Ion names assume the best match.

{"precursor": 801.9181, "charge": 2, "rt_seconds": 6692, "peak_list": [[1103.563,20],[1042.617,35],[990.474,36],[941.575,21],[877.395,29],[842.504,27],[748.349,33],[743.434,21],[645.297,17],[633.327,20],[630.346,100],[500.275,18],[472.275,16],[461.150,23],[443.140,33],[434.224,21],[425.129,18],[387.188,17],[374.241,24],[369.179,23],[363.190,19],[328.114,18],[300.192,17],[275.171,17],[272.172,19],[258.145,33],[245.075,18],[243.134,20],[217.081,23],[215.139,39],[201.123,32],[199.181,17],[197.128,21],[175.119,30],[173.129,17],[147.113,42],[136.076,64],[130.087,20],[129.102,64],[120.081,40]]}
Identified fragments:
  129.102 y1-H2O
  130.087 y1-NH3
  147.113 y1
  201.123 y2-NH3
  215.139 a2
  243.134 b2
  258.145 y3-NH3
  275.171 y3
  369.179 b4-H2O
  374.241 y4
  387.188 b4
  472.275 a5
  500.275 b5
  633.327 y7
  748.349 y8
  877.395 y9
  990.474 y10
  1103.563 y11
Leading candidate: EISGLLIEN[+0.9840]GSDVGAK - confident, 98%
Mods: deamidation on N9
Matched intensity: 45%
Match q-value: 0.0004
Protein match: AO13 ankyrin (unc-44, Q17343)
Residues: 670-685
Taxon: Caenorhabditis elegans
Residues whose order the peaks leave open: E1-I2, S3-G4, G10-D12, G14-A15

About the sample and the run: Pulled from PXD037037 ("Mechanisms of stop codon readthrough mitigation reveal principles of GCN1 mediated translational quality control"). Species listed for the study: Caenorhabditis elegans and Homo sapiens. Proteins were cut into peptides with trypsin. Setup: Q Exactive HF, HCD.